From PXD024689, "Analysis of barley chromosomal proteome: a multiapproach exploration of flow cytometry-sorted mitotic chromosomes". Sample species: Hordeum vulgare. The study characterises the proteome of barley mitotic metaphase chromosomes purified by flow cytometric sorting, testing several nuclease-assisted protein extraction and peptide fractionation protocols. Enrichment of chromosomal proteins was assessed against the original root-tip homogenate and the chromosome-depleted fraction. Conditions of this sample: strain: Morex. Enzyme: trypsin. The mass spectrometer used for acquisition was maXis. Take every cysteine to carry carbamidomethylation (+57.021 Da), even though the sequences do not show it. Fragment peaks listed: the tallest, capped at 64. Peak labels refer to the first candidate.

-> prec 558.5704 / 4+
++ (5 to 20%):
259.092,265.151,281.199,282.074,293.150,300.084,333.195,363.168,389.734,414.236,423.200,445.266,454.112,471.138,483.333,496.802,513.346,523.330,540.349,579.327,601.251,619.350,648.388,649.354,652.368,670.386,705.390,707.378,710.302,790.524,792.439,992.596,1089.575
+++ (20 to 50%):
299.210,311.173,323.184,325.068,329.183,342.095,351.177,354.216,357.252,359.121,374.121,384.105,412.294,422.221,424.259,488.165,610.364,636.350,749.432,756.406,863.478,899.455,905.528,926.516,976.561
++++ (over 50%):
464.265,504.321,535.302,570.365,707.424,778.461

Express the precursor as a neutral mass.
2230.252 Da; that is (m/z − 1.00728) times 4.

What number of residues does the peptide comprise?
22 amino acid residues.

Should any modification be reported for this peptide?
No, none.

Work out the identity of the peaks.
357.252 is y3 | 513.346 is y5 | 570.365 is y6 | 707.424 is y7 | 354.216 is y7++ | 778.461 is y8 | 389.734 is y8++ | 992.596 is y10 | 496.802 is y10++ | 610.364 is y13++ | 359.121 is b3 | 488.165 is b4 | 601.251 is b5 | 899.455 is b8 | 342.095 is b3-NH3 | 471.138 is b4-NH3 | 299.210 is internal-LGK | 329.183 is internal-AGVT | 351.177 is internal-HGGV | 374.121 is internal-DEE | 412.294 is internal-LGKL

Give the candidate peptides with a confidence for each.
- NDEELGKLLAGVTIAHGGVIPK (confidence 99%)

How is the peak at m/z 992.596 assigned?
mz=992.596; ion=y10; description=the last 10 residues (TIAHGGVIPK), charge 1+

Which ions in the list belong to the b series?
b3, b4, b5 and b8.